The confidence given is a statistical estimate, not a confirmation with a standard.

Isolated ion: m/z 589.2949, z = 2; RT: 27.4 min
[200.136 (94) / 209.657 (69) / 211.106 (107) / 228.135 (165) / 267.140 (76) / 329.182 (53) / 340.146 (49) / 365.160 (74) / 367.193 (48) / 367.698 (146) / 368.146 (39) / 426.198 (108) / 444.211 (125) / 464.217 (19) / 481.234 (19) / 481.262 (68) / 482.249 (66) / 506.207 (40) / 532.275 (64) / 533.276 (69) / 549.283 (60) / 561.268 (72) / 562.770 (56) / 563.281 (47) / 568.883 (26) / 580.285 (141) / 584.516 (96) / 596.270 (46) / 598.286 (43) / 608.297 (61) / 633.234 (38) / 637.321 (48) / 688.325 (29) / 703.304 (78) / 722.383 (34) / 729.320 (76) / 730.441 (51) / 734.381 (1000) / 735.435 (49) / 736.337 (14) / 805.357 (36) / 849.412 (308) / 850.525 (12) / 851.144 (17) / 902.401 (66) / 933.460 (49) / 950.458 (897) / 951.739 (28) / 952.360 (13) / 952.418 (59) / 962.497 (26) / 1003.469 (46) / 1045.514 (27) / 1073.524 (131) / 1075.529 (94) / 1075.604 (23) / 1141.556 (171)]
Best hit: NLTDPGVNGYK
ID confidence: 0.99
Alternative assignments: n/a
PTMs: none
Chemical formula: C51H80N14O18
Mass error: -1.9 ppm
Backbone bonds with an ion: 8 of 10
Protein's organism: Flavobacterium johnsoniae
Stretches of unproven order: G9-K11
Ions assigned:
[200.136 (94) a2 / 209.657 (69) unassigned / 211.106 (107) b2-NH3 / 228.135 (165) b2 / 267.140 (76) unassigned / 329.182 (53) b3 / 340.146 (49) unassigned / 365.160 (74) unassigned / 367.193 (48) y3 / 367.698 (146) y7^2+ / 368.146 (39) unassigned / 426.198 (108) b4-H2O / 444.211 (125) b4 / 464.217 (19) y4-NH3 / 481.234 (19) y4 / 481.262 (68) unassigned / 482.249 (66) unassigned / 506.207 (40) unassigned / 532.275 (64) y10^2+ / 533.276 (69) unassigned / 549.283 (60) unassigned / 561.268 (72) unassigned / 562.770 (56) unassigned / 563.281 (47) y5-NH3 / 568.883 (26) unassigned / 580.285 (141) prec-H2O^2+ / 584.516 (96) unassigned / 596.270 (46) unassigned / 598.286 (43) b6 / 608.297 (61) unassigned / 633.234 (38) unassigned / 637.321 (48) y6 / 688.325 (29) unassigned / 703.304 (78) unassigned / 722.383 (34) unassigned / 729.320 (76) unassigned / 730.441 (51) unassigned / 734.381 (1000) y7 / 735.435 (49) unassigned / 736.337 (14) unassigned / 805.357 (36) unassigned / 849.412 (308) y8 / 850.525 (12) unassigned / 851.144 (17) unassigned / 902.401 (66) unassigned / 933.460 (49) unassigned / 950.458 (897) y9 / 951.739 (28) unassigned / 952.360 (13) unassigned / 952.418 (59) unassigned / 962.497 (26) unassigned / 1003.469 (46) unassigned / 1045.514 (27) y10-H2O / 1073.524 (131) unassigned / 1075.529 (94) unassigned / 1075.604 (23) unassigned / 1141.556 (171) unassigned]

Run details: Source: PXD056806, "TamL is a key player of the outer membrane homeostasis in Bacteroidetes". Organism of origin: Flavobacterium johnsoniae. Protein digestion was performed with trypsin. The instrument was timsTOF Pro.